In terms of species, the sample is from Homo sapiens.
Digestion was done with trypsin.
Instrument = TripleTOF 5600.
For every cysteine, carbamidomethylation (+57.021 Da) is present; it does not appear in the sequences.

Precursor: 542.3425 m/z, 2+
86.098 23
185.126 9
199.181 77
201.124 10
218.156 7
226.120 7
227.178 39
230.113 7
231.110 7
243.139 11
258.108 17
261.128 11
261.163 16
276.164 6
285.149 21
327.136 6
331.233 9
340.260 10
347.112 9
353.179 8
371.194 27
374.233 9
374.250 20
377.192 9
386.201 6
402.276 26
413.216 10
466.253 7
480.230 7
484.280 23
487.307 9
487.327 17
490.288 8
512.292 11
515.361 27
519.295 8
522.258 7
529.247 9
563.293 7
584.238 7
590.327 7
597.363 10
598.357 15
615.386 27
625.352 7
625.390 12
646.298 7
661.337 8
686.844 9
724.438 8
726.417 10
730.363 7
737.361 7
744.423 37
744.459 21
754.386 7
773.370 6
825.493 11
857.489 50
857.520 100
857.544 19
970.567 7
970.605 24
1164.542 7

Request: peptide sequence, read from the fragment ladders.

Converting the precursor at m/z 542.3425 (2+) to neutral mass gives 1082.670 Da.

Reading from the C-terminal end, the y series starts at water plus a proton (19.018):
y(n) 374.233: +355.215 = an open gap
y(n) 487.327: +113.094 = L/I
y(n) 615.386: +128.059 = Q
y(n) 744.423: +129.037 = E
y(n) 857.520: +113.097 = L/I
y(n) 970.605: +113.085 = L/I
Delta mass, final y ion to intact peptide (MH+): 113.07 = L/I

b ladder, starting at 1.007 for a proton, read from the N-terminus:
b2 227.178: +226.171 = possibly L/I + L/I
b3 340.260: +113.082 = L/I
b5 597.363: +257.103 = tentatively A + W, or C(+57.02) + P, or E + Q, order unknown

What the steps support is LLLEQL[355.215 Da]; they leave the rest open. Mass does not tell L from I, so L stands for either.

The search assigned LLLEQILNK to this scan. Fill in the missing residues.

355.215 Da is LNK, whose residues add up to 355.222.
The peptide's calculated mass is 1082.670 Da.

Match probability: 99%
Labelled peaks: 86.098 L/I immonium; 199.181 a(2)+; 227.178 b(2)+; 230.113 EQ-CO internal; 258.108 EQ internal; 340.260 b(3)+; 371.194 LEQ internal; 374.233 y(3)+; 484.280 LLEQ internal; 487.327 y(4)+; 597.363 b(5)+; 598.357 y(5)-NH3+; 615.386 y(5)+; 726.417 y(6)-H2O+; 744.423 y(6)+; 857.520 y(7)+; 970.605 y(8)+